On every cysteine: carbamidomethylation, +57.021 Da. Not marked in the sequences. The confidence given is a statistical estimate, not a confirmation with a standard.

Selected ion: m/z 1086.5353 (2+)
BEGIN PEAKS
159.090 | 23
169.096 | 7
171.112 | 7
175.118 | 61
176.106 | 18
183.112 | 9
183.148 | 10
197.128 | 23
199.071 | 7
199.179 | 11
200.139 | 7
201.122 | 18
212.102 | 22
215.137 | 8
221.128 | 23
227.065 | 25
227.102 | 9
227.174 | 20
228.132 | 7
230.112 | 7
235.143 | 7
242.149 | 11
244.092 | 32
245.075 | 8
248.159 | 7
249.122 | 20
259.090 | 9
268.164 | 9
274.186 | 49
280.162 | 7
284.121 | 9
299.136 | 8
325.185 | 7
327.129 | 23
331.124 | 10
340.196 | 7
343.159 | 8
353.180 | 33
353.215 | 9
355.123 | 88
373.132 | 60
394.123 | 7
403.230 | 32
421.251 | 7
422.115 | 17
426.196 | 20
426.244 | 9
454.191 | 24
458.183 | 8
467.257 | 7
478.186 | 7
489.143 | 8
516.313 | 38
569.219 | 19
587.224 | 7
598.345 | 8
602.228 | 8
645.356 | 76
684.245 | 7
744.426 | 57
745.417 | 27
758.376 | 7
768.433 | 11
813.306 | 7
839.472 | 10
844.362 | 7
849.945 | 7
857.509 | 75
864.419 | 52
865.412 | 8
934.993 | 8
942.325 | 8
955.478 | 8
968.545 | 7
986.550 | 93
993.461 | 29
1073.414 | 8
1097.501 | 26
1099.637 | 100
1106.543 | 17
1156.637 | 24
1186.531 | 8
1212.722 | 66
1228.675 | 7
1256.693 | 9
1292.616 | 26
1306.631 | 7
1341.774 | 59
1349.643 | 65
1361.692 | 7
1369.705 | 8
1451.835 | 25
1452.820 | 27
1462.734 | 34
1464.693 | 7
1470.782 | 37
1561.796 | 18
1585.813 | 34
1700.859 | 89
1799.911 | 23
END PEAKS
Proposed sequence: EDQVDDEELLELVELEVR [very strong]
Theoretical neutral mass: 2171.0481 Da; Matched intensity: 58%; Cleavages seen: 16 of 17; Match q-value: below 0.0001; Protein: Elongation factor Tu, chloroplastic (tufA, A0T0K6); Order not fixed by the main ion series: E1-D2
Peak annotations: {"y1": 175.118, "y2": 274.186, "y3": 403.230, "y4": 516.313, "y5": 645.356, "y6": 744.426, "y7": 857.509, "y8": 986.550, "y9": 1099.637, "y10": 1212.722, "y11": 1341.774, "y12": 1470.782, "y13": 1585.813, "y14": 1700.859, "y15": 1799.911, "b2": 245.075, "b3": 373.132, "b5": 587.224, "b9": 1073.414, "b10": 1186.531, "y8-H2O": 968.545, "y10-NH3²⁺": 598.345, "y12-H2O": 1452.820, "y16-H2O²⁺": 955.478, "b2-H2O": 227.065, "b3-H2O": 355.123, "b4-H2O": 454.191, "b5-H2O": 569.219, "b6-H2O": 684.245, "b8-H2O": 942.325, "int. QV-CO": 200.139, "int. QV": 228.132, "int. DQ": 244.092, "int. EE": 259.090, "int. DQV": 343.159, "int. DDEE": 489.143}
Likely also present: LLLNSAVLGWLEPSSGDVFR (2+), giving b2 227.174, y8 864.419, y9 993.461, y10 1106.543, y12 1349.643, y13 1462.734, y14 1561.796

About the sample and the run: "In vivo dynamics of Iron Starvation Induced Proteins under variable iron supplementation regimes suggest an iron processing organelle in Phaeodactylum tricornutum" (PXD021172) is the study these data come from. The biological source of the sample is Phaeodactylum tricornutum. Sample details: material: cells. The peptides come from proteins digested with trypsin. Measured on Q Exactive Plus.